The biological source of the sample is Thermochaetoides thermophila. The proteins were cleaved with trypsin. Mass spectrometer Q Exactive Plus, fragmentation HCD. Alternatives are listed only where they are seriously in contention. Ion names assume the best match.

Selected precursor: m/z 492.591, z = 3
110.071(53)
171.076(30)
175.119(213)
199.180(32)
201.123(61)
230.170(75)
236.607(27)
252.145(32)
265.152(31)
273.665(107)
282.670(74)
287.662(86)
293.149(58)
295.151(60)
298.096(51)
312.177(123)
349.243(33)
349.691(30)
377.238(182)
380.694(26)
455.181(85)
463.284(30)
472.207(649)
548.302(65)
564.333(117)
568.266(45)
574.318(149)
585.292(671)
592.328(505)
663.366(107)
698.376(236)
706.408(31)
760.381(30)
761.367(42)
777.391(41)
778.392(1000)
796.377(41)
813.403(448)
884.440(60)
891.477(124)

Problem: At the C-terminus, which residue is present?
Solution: R = arginine.

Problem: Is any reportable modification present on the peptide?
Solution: Affirmative: a TMT 6/10/11-plex tag on the N-terminus and carbamidomethylation on C8.

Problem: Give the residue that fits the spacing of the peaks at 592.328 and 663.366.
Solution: Delta = 71.038; match: alanine (A) (residue mass 71.037).

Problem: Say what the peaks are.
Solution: 175.119 is y1+, 312.177 is y2+, 472.207 is y3+, 236.607 is y3++, 585.292 is y4+, 293.149 is y4++, 698.376 is y5+, 349.691 is y5++, 813.403 is y6+, 884.440 is y7+, 377.238 is b1+, 592.328 is b3+, 663.366 is b4+, 778.392 is b5+, 891.477 is b6+, 295.151 is y2-NH3+, 455.181 is y3-NH3+, 568.266 is y4-NH3+, 796.377 is y6-NH3+, 574.318 is b3-H2O+, 760.381 is b5-H2O+, 761.367 is b5-NH3+, 349.243 is a1+, 463.284 is a2+, 564.333 is a3+, 298.096 is C(+57.02)H internal, 110.071 is imm(H), 230.170 is tag ion

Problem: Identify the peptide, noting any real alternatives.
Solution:
1) (+229.16)-FNTADIIC(+57.02)HR | secure, 99%

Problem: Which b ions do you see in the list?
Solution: b1, b3, b4, b5 and b6.

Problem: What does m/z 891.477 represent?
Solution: The ion observed at m/z 891.477 is b6+. It represents the first 6 residues (FNTADI), charge 1+.

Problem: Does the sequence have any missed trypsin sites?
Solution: Zero missed sites.